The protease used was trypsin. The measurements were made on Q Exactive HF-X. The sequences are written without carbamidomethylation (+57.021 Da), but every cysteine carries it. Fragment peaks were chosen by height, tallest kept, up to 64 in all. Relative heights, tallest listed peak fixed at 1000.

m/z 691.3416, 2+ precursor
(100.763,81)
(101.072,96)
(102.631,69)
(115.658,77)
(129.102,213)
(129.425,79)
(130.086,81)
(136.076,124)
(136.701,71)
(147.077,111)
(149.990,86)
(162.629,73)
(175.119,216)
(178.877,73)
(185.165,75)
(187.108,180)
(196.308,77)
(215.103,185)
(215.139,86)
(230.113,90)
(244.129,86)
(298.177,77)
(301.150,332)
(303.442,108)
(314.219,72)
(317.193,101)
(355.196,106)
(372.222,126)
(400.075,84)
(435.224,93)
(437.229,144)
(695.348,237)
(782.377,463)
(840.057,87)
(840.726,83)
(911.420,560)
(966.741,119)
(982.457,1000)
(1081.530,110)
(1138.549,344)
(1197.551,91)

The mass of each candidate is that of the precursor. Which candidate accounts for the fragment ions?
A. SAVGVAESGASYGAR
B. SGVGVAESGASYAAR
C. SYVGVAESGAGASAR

B, namely SGVGVAESGASYAAR.

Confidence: 99%
Matched peaks:
982.457 y10
911.420 y9
782.377 y8
1138.549 y12
301.150 b4
695.348 y7
175.119 y1
136.076 immonium Y
1081.530 y11
317.193 y3
244.129 b3